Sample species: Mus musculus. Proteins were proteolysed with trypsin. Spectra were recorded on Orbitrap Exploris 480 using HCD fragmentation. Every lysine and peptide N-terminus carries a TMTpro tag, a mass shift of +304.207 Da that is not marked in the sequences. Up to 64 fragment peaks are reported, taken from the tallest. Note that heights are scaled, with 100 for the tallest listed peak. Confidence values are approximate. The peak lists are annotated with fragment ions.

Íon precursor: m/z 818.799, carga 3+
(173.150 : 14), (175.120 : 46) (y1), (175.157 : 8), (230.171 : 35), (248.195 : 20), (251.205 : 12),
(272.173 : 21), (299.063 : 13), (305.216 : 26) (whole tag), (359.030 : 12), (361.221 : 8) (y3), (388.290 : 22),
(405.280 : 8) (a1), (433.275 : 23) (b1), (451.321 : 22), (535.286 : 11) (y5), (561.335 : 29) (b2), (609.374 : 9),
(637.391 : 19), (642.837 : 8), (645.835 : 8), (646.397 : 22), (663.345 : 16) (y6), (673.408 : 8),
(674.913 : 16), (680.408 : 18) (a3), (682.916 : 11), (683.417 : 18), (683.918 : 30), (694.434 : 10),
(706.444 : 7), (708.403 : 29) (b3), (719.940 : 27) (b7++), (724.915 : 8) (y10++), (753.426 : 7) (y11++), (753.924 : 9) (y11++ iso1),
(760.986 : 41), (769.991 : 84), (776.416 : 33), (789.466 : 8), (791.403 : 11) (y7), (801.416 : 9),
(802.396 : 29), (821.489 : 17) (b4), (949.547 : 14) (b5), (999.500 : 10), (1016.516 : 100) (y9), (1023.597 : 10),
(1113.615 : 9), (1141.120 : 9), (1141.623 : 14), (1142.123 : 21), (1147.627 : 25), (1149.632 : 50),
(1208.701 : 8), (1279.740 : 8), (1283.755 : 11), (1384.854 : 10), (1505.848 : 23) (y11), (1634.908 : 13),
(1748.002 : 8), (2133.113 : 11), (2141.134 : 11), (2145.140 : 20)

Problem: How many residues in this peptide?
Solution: Residues: 16.

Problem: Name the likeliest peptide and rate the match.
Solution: QQFLQGKPQQQSSSVR
ID confidence: high, 99%

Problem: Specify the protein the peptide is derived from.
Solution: Serine/threonine-protein kinase WNK3 (Wnk3, Q80XP9), residues 548 to 563.

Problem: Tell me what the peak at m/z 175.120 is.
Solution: m/z 175.120 corresponds to y1, i.e. the last residue (R), charge 1+.

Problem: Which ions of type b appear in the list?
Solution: b1, b2, b3, b4, b5 and b7.